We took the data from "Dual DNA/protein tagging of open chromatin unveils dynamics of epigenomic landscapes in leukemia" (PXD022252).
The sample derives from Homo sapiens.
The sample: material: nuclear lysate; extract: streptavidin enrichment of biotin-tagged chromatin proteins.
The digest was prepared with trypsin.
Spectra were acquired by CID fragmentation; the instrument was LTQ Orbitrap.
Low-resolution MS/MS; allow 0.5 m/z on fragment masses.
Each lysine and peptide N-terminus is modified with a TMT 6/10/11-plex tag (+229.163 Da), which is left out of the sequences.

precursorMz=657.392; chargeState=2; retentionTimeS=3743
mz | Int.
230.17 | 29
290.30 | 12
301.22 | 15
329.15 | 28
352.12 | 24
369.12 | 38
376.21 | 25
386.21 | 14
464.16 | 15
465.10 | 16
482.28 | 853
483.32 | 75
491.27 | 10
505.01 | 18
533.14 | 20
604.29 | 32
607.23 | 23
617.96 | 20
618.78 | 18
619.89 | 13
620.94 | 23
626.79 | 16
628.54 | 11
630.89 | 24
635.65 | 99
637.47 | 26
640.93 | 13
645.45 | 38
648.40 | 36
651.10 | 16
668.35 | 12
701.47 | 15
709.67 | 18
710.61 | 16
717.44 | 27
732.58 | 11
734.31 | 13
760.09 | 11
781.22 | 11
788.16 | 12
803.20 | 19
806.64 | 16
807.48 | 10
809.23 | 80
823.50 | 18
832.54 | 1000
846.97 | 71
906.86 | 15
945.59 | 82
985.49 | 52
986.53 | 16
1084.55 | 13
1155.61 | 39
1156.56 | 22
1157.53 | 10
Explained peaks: 369.12 -> y3, 482.28 -> y4, 985.49 -> y9, 329.15 -> b1, 604.29 -> b4, 717.44 -> b5, 832.54 -> b6, 945.59 -> b7, 352.12 -> y3-17, 648.40 -> precursor-18^2, 483.32 -> y4+i, 986.53 -> y9+i
Likeliest peptide: VGFALDLPPR, 99%
Mods: only the fixed ones
Chemical formula: C59[13C]4H101N14[15N]O15
Cleavages seen: 5 of 9
Protein: WW domain-binding protein 11 (WBP11, Q9Y2W2)
Location: 219-228
Taxon: Homo sapiens
Neutral mass: 1312.769 Da